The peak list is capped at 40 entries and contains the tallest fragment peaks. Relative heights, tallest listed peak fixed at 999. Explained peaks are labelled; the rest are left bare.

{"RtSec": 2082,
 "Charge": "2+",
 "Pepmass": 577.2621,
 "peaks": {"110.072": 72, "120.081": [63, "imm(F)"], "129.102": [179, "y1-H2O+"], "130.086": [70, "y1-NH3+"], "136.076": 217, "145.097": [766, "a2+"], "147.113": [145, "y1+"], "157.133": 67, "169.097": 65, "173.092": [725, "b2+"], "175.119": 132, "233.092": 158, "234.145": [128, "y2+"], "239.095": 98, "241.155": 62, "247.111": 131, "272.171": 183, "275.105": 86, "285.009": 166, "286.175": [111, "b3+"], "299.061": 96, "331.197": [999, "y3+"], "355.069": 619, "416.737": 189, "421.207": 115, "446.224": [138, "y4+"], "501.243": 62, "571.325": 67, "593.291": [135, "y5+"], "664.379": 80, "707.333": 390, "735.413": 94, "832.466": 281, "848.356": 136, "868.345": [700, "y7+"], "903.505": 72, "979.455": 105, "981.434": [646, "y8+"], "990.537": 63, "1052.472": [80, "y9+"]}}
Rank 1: TALC[+57.0215]N[+0.9840]FDPSK
Conf.: high
Other possibilities: none in contention
Mods: carbamidomethylation on C4 and deamidation on N5 | Precursor error: -2.1 ppm | Explained intensity: 56% | Bond coverage: 8 of 9 | Protein: Neurexophilin-2 (NXPH2, O95156) | Protein positions: 200-209 | Protein's organism: Homo sapiens | Order not shown by the fragments: C4-N5

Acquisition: Source organism: Homo sapiens. The protease here was trypsin. Peptides were fragmented with HCD.